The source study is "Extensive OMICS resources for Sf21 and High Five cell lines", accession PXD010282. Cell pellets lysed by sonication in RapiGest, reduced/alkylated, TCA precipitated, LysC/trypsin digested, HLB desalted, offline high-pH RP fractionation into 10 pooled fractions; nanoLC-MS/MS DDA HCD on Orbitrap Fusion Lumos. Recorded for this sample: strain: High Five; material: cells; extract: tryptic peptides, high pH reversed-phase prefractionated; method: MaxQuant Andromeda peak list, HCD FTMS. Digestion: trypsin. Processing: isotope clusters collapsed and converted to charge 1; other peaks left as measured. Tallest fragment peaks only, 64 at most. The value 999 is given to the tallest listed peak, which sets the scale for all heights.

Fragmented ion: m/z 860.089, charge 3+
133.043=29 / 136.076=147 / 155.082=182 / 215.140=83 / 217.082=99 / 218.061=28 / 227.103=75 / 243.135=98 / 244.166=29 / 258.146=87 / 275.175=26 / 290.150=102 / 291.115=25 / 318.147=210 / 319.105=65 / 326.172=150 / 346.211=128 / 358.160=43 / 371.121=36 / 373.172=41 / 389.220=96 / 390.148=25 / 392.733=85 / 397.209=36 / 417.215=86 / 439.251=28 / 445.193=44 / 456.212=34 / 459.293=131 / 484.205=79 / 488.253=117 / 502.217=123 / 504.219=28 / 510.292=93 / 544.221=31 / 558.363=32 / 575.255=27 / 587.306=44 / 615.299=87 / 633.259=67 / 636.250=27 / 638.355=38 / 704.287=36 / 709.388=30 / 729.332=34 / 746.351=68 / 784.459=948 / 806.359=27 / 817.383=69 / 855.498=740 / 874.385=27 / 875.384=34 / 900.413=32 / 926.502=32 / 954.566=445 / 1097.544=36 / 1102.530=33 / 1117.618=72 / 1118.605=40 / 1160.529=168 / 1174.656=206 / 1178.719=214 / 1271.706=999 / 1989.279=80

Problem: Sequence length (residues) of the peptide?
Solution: Residue count: 25.

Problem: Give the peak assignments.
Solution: 275.175 y2 +QK, 346.211 y3 +A, 459.293 y4 +L, 558.363 y5 +V, 784.459 y7 +PE, 392.733 y7^2+, 855.498 y8 +A, 954.566 y9 +V, 1117.618 y10 +Y, 1174.656 y11 +G, 1271.706 y12 +P, 243.135 b2 +IE, 358.160 b3 +D, 445.193 b4 +S, 502.217 b5 +G, 615.299 b6 +I, 746.351 b7 +M, 817.383 b8 +A, 258.146 y2-NH3, 1102.530 y22-NH3^2+, 484.205 b5-H2O, 900.413 b9-H2O, 215.140 a2, 587.306 a6, 155.082 int. PG, 218.061 int. C(cam)G, 227.103 int. PE, 318.147 int. PGY, 326.172 int. PEV, 373.172 int. DSGI, 390.148 int. TAC(cam)G, 397.209 int. VAPE, 417.215 int. IMAT, 488.253 int. PGYVA, 510.292 int. PEVLA, 638.355 int. PEVLAQ, 133.043 imm. C(cam), 136.076 imm. Y

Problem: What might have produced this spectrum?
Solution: IEDSGIMATAC(cam)GTPGYVAPEVLAQK - confident, 99%

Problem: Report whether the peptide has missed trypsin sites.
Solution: Missed sites: 0.